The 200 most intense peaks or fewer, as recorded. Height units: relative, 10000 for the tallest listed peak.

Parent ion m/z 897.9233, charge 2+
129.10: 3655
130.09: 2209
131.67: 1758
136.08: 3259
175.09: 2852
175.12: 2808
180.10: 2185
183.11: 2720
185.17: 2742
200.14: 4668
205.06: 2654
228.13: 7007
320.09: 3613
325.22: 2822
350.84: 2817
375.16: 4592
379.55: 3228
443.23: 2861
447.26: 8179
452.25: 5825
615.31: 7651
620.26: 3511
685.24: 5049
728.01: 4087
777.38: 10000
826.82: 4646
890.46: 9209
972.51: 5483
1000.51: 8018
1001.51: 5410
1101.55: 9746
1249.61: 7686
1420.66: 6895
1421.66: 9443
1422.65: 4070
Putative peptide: NLM(ox)GDFTGNTIYTGFK (90%)
Modifications: oxidation on M3
Precursor error: +1.5 ppm
Share of listed intensity explained: 47%
Cleavages seen: 6 of 15
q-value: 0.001
Stretches of unproven order: N1-L2, G4-F6, G8-I11, T13-K16
Annotation:
452.25: y4
615.31: y5
1000.51: y9
1101.55: y10
1420.66: y13
228.13: b2
375.16: b3
129.10: y1-H2O
130.09: y1-NH3
200.14: a2
320.09: int M(ox)GD
136.08: Imm-Y
1001.51: y9 isotope
1421.66: y13 isotope

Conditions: Recorded for this sample: organism: bacterioplankton community (unclassified bacteria); material: seawater, 0.2-3 µm filter fraction (free-living bacteria); setting: coastal North Sea, 1 m depth, spring phytoplankton bloom; time: sampling day 7; time of day: 9 pm (late); fraction: gel slice 19. Protease for the digest: trypsin. Acquired on Q Exactive with HCD.